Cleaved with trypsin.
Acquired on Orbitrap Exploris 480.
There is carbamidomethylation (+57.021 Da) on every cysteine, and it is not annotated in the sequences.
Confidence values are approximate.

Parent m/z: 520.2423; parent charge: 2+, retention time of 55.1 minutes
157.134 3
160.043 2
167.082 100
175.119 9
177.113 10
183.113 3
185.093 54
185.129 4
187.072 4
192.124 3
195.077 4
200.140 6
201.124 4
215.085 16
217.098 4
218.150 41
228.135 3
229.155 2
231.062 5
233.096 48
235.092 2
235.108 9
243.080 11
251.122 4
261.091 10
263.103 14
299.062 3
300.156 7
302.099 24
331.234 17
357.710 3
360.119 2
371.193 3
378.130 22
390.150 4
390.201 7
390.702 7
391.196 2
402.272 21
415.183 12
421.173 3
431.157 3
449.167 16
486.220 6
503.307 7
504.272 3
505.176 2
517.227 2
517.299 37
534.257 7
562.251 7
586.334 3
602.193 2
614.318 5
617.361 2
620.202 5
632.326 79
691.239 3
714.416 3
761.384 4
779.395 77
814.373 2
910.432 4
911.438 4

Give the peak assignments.
157.134: internal AL-CO
185.129: internal AL
187.072: internal DA
200.140: y2-H2O
201.124: y2-NH3
218.150: y2
231.062: internal DD
233.096: a2
235.108: internal FD-CO
243.080: b2-H2O
261.091: b2
263.103: internal FD
300.156: internal DAL
302.099: internal DDA
331.234: y3
371.193: internal DALA
378.130: internal FDD
390.150: b3-H2O
390.201: y7++
390.702: y7++ isotope
402.272: y4
415.183: internal DDAL
449.167: internal FDDA
505.176: b4-H2O
517.299: y5
614.318: y6-H2O
620.202: b5-H2O
632.326: y6
691.239: b6-H2O
761.384: y7-H2O
779.395: y7
910.432: y8
911.438: y8 isotope

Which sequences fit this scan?
EMFDDALAK - very high